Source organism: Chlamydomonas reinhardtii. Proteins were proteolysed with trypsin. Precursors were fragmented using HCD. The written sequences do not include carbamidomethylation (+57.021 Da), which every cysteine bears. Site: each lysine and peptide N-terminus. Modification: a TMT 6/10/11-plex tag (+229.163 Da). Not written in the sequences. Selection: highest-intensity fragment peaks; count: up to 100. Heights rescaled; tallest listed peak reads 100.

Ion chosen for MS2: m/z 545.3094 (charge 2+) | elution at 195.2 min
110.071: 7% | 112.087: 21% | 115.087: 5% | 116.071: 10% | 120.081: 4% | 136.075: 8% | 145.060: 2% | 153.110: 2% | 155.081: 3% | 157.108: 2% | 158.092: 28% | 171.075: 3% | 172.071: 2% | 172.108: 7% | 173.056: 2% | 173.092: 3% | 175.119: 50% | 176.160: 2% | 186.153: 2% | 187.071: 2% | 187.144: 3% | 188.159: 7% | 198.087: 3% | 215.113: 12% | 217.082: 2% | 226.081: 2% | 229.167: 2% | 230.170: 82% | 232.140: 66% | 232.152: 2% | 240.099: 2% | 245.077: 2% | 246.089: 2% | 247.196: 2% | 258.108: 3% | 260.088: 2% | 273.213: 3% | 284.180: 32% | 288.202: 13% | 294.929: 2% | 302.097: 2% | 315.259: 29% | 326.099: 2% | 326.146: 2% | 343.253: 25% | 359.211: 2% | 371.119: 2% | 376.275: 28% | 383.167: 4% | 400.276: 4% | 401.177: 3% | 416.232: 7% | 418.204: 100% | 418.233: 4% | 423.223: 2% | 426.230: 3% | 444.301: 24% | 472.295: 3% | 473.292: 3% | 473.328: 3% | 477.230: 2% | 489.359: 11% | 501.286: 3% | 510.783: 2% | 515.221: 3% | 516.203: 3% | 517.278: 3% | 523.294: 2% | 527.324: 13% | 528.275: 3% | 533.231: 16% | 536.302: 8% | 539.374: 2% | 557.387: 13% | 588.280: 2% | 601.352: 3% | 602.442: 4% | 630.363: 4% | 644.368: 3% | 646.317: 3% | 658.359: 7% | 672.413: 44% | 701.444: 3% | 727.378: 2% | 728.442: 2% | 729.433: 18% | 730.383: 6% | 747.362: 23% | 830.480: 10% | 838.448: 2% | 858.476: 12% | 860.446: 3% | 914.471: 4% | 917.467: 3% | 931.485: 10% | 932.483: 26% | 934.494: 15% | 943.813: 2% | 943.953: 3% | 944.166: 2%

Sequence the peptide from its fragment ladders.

Charge 2+ and m/z 545.3094 put the neutral mass of the precursor at 1088.604 Da.

The y ions, taken from the C-terminus, build up from water plus a proton (19.018):
y1 175.119: +156.101 = R
y2 232.140: +57.021 = G
y(n) 418.204: +186.064 = possibly W, or A + D, or E + G (order not shown)
y(n) 533.231: +115.027 = D
y(n) 646.317: +113.086 = L/I
y(n) 747.362: +101.045 = T
End of the y ladder to MH+: 342.25 = L/I with the terminal +229.16

The b ions, taken from the N-terminus, build up from a proton (1.007):
b1 343.253: +342.246 = L/I with the terminal +229.16
b2 444.301: +101.048 = T
b3 557.387: +113.086 = L/I
b4 672.413: +115.026 = D
b5 729.433: +57.020 = G
b6 858.476: +129.043 = E
What remains between the final b ion and the whole peptide (MH+, less water)? 213.12 = possibly G + R, or N + V (order not shown)

Peptide: ITLDGEGR | calculated mass: 1088.603 Da. The masses do not tell L from I, so that choice is not read from the ladders.

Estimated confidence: 99%
Matched peaks:
175.119,y1
232.140,y2
418.204,y4
533.231,y5
646.317,y6
747.362,y7
343.253,b1
444.301,b2
557.387,b3
672.413,b4
729.433,b5
858.476,b6
157.108,y1-H2O
158.092,y1-NH3
215.113,y2-NH3
401.177,y4-NH3
515.221,y5-H2O
516.203,y5-NH3
539.374,b3-H2O
315.259,a1
830.480,a6
536.302,precursor-H2O^2
145.060,internal-DG-CO
173.056,internal-DG
187.071,internal-GE
302.097,internal-DGE
112.087,imm. R-NH3
230.170,cleaved tag